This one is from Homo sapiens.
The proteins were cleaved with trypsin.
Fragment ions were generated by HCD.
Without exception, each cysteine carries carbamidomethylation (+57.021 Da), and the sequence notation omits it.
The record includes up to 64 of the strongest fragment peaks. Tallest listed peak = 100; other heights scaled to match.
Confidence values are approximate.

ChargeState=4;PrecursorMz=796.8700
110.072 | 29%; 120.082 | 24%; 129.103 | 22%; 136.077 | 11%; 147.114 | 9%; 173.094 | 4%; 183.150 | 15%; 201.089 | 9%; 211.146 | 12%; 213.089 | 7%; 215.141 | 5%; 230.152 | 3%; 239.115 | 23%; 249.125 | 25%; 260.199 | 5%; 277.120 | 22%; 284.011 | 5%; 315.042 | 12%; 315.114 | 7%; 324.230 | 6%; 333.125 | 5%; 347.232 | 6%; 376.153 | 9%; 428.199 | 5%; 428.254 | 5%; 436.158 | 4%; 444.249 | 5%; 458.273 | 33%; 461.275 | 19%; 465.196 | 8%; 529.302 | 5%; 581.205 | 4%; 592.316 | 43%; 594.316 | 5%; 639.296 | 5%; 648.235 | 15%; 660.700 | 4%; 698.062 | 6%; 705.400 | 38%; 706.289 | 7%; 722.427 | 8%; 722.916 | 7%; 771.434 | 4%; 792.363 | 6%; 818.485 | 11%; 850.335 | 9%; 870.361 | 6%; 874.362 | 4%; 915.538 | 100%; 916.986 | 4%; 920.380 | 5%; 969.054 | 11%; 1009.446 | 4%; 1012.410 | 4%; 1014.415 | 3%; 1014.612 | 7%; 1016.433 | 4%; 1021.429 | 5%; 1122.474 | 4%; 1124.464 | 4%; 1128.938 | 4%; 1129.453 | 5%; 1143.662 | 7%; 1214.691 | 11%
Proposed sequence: [Carbamyl]-HTGNGATCLTHCDGTDTKAEVPLIMNSIK
Confidence in the match: 90%
Monoisotopic mass: 3183.4747 Da; Organism: Homo sapiens; Stretches of unproven order: H1-D16, T17-K18
Peak identities: [(147.11, "y(1)"), (260.20, "y(2)"), (347.23, "y(3)"), (461.28, "y(4)"), (592.32, "y(5)"), (705.40, "y(6)"), (818.49, "y(7)"), (915.54, "y(8)"), (458.27, "y(8)++"), (1014.61, "y(9)"), (1143.66, "y(10)"), (1214.69, "y(11)"), (722.43, "y(13)++"), (1021.43, "b(19)++"), (129.10, "y(1)-H2O"), (444.25, "y(4)-NH3"), (436.16, "b(4)-NH3"), (173.09, "int. AT"), (183.15, "int. PL-CO"), (201.09, "int. AE"), (211.15, "int. PL"), (215.14, "int. LT"), (230.15, "int. TK"), (239.12, "int. TH"), (315.11, "int. ATC-H2O"), (324.23, "int. PLI"), (333.13, "int. ATC"), (428.25, "int. KAEV"), (110.07, "imm H")]